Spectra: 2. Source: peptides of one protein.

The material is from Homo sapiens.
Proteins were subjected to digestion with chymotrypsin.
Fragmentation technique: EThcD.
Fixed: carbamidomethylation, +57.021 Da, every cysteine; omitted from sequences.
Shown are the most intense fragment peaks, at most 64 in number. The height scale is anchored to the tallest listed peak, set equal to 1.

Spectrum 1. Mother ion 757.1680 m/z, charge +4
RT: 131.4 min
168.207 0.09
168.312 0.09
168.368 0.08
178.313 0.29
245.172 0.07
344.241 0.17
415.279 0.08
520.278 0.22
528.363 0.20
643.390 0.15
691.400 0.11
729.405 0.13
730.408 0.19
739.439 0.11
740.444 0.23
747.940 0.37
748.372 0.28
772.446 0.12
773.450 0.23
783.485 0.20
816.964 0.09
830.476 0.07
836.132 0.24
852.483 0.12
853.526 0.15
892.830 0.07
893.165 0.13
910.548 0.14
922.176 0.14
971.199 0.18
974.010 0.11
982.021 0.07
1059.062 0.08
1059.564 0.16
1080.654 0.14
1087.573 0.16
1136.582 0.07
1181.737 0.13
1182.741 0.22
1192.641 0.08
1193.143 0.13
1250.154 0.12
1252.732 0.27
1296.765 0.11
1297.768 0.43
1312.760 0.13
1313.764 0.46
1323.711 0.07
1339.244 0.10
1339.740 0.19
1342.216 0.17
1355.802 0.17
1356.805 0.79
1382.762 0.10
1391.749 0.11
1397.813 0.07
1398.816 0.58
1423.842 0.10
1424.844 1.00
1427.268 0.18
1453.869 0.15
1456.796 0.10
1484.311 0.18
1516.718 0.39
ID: RAVAIDLPGLGHSKEAAAPAPIGELAPGSFL, 99%
Peak identities: c2 (245.172) | c3 (344.241) | c4 (415.279) | y5 (520.278) | c5 (528.363) | c6 (643.390) | c16++ (816.964) | b26+++ (836.132) | c17++ (852.483) | c8 (853.526) | c28+++ (893.165) | c9 (910.548) | c29+++ (922.176) | c30+++ (971.199) | z20++ (974.010) | y20++ (982.021) | z22++ (1059.062) | z22++ isotope (1059.564) | c11 (1080.654) | z23++ (1087.573) | z25++ (1192.641) | z25++ isotope (1193.143) | z26++ (1250.154) | z14 (1323.711) | c28++ (1339.244) | c28++ isotope (1339.740) | z28++ (1342.216) | c29++ (1382.762) | z29++ (1391.749) | b14-H2O (1397.813) | z30++ (1427.268)

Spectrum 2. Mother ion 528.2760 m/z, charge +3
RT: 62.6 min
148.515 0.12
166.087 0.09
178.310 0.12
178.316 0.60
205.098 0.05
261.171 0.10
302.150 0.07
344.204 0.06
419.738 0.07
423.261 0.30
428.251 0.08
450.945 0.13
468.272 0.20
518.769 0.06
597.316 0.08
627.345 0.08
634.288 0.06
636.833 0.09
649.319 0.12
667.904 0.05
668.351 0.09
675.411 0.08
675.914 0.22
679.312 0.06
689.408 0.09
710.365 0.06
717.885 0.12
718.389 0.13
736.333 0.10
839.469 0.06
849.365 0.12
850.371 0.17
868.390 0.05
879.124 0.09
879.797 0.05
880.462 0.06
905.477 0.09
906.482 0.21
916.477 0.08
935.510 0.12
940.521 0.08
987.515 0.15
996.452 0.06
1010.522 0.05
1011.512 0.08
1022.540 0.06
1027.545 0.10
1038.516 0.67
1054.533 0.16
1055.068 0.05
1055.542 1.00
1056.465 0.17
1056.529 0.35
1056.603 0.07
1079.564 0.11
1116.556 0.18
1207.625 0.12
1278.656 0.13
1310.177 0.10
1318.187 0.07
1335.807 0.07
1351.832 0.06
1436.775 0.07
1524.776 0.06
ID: FFREALPGSGQARF, 99%
Peak identities: y1 (166.087) | c3 (468.272) | c4 (597.316) | z12++ (636.833) | z6 (649.319) | c5 (668.351) | z13++ (710.365) | c13++ (717.885) | c13++ isotope (718.389) | z9 (916.477) | c8 (935.510) | z10 (987.515) | c9 (1022.540) | c10 (1079.564) | z11 (1116.556) | c11 (1207.625) | c12 (1278.656)

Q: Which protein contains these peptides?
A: Putative protein-lysine deacylase ABHD14B (ABHD14B, Q96IU4).

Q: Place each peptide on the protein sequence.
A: FFREALPGSGQARF (20-33), RAVAIDLPGLGHSKEAAAPAPIGELAPGSFL (63-93).

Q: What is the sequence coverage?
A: Coverage by residue: 45 of 210 (21%).